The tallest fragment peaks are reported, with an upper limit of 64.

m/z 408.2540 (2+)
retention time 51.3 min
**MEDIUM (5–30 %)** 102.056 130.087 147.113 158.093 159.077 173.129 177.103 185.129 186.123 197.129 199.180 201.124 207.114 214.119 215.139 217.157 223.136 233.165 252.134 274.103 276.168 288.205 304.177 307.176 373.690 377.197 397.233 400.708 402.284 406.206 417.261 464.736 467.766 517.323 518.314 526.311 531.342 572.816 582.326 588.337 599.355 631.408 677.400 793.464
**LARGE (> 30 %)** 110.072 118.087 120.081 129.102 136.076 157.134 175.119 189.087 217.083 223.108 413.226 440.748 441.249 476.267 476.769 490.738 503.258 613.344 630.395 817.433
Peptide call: GKTVVNVV
Probability correct: 0.90
Modifications: none
Error: +2.7 ppm
Bond coverage: 3 of 7
Taxon: Mus musculus
Neutral mass: 814.493 Da
Residues whose order the peaks leave open: G1-K2, T3-N6
Fragment matches: y6-NH3 at 613.344; y1 at 118.087; b6 at 599.355; b2 at 186.123; b6-NH3 at 582.326; y2 at 217.157

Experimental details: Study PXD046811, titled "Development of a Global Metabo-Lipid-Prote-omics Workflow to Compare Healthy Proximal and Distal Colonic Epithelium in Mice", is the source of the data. The biological material was derived from Mus musculus. The sample: genotype: wild type; health: healthy. Digestion was done with trypsin. Measured on Q Exactive HF-X (HCD).